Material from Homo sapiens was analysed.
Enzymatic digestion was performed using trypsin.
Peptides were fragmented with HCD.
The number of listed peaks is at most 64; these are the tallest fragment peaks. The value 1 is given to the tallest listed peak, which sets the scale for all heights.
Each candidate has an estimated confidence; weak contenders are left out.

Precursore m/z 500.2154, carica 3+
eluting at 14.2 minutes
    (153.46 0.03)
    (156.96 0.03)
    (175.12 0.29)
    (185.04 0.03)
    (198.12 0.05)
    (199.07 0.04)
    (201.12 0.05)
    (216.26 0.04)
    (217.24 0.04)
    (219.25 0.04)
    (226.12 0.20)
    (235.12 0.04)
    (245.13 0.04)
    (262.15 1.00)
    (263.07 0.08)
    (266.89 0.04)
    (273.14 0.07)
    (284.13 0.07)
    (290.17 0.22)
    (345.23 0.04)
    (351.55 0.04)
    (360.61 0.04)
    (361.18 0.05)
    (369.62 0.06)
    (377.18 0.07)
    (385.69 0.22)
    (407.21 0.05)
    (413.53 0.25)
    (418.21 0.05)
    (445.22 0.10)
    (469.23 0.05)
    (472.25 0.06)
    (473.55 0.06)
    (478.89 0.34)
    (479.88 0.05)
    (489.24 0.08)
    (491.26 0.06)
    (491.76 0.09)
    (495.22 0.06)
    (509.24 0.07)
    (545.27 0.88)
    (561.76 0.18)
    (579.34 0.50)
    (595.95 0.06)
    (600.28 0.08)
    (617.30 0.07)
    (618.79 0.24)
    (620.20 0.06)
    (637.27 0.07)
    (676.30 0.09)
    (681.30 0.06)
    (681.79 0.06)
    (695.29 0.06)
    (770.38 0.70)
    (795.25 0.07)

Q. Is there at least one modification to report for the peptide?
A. Yes, specifically oxidation on M1.

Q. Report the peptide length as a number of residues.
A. It has 13 residues.

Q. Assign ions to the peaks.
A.
| m/z | ion |
|---|---|
| 175.12 | y(1) |
| 262.15 | y(2) |
| 377.18 | y(3) |
| 545.27 | y(5) |
| 273.14 | y(5)(2+) |
| 770.38 | y(7) |
| 385.69 | y(7)(2+) |
| 561.76 | y(10)(2+) |
| 618.79 | y(11)(2+) |
| 676.30 | y(12)(2+) |
| 263.07 | b(2) |
| 245.13 | y(2)-NH3 |
| 445.22 | y(8)-H2O(2+) |
| 509.24 | y(9)-H2O(2+) |
| 199.07 | b(2)-CH4SO |
| 478.89 | precursor-CH4SO(3+) |
| 198.12 | PQ-CO internal |
| 226.12 | PQ internal |
| 235.12 | HP internal |
| 284.13 | PAD internal |

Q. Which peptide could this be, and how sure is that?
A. M(ox)DNSQHPQPADSR - 99%

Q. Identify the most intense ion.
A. m/z 262.15 is labelled y(2), which refers to the last 2 residues (SR), charge 1+.

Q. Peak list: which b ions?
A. b2.

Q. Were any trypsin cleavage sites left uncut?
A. Missed sites: 0.